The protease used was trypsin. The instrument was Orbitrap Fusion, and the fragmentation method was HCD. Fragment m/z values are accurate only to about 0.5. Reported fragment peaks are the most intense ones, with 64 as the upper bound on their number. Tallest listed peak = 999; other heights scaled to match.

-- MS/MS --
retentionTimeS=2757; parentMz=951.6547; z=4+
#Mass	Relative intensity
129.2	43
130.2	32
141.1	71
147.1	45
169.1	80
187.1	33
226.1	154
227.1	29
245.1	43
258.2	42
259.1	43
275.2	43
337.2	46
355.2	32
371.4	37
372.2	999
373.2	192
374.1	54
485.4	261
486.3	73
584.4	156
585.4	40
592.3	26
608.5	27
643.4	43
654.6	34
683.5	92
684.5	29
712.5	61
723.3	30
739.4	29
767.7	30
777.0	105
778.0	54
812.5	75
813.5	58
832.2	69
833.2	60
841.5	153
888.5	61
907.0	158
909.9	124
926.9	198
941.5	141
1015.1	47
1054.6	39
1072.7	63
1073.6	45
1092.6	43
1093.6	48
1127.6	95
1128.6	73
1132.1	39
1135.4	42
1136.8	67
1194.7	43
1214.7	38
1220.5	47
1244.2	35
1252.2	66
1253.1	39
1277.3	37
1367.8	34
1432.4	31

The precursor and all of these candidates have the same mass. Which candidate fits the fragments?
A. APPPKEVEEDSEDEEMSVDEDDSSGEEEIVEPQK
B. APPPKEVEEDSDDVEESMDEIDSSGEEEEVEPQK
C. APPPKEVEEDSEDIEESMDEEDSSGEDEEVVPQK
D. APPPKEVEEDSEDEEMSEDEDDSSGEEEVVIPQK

Result: D, APPPKEVEEDSEDEEMSEDEDDSSGEEEVVIPQK. The matched b and y ions number 14 for A, 6 for B, 13 for C and 26 for D.

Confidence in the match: confident
Annotated peaks:
y1-H2O: 129.2
a2: 141.1
y1: 147.1
b2: 169.1
y2-NH3: 258.2
y2: 275.2
y3-NH3: 355.2
y3: 372.2
y3 13C: 373.2
y4: 485.4
y4 13C: 486.3
y5: 584.4
y5 13C: 585.4
a6: 592.3
y6: 683.5
y6 13C: 684.5
b14 2+: 777.0
y7: 812.5
b15 2+: 841.5
y16 2+: 888.5
b16 2+: 907.0
y8: 941.5
b18 2+: 1015.1
b19 2+: 1072.7
b10: 1092.6
y10: 1127.6
y10 13C: 1128.6
b21 2+: 1194.7
y11: 1214.7
b22 2+: 1252.2
b25 2+: 1367.8